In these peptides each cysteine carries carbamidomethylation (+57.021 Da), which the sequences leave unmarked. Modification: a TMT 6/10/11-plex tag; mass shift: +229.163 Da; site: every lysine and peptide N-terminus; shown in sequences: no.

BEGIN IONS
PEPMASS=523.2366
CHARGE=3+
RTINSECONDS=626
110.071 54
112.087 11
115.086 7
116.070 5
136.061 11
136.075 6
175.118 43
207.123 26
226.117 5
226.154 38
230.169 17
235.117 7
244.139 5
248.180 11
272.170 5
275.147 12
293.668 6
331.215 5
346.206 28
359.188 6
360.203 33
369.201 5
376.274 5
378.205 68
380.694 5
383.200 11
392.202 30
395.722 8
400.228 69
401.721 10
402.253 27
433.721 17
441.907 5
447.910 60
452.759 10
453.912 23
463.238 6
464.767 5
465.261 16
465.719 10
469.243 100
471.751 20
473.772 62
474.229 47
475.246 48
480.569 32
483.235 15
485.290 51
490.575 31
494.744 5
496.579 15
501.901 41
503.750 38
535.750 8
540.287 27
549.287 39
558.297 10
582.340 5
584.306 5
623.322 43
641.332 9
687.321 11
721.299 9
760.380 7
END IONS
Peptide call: TAM[+15.9949]PHM[+15.9949]AS[+79.9663]PQR
Est. probability: 99%
Competing matches: none close
Modifications: oxidation on M3, oxidation on M6 and phosphorylation on S8; Formula: C58[13C]4H104N18[15N]O22PS2; Mass error: -0.5 ppm; Explained intensity: 35%; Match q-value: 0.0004; Species: Danio rerio; Neutral mass: 1566.688 Da
Fragment annotation: 110.071 -> immonium H | 112.087 -> immonium R-NH3 | 175.118 -> y1 | 230.169 -> whole tag | 331.215 -> b1 | 383.200 -> y3-NH3 | 392.202 -> b5²⁺ | 400.228 -> y3 | 402.253 -> b2 | 465.719 -> b6²⁺ | 485.290 -> b3-CH4SO | 490.575 -> parent-H3PO4³⁺ | 501.901 -> parent-CH4SO³⁺ | 535.750 -> b8-H3PO4²⁺ | 540.287 -> y5-H3PO4 | 549.287 -> b3 | 582.340 -> b4-CH4SO | 687.321 -> y6-H3PO4 | 721.299 -> y6-CH4SO

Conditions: Derived from Danio rerio. Experimental condition: material: liver; extract: IMAC phosphopeptide enrichment; tmt mix: wild type and elovl6 knockout livers. Proteolysis: trypsin. Instrument: Q Exactive Plus (fragmentation by HCD).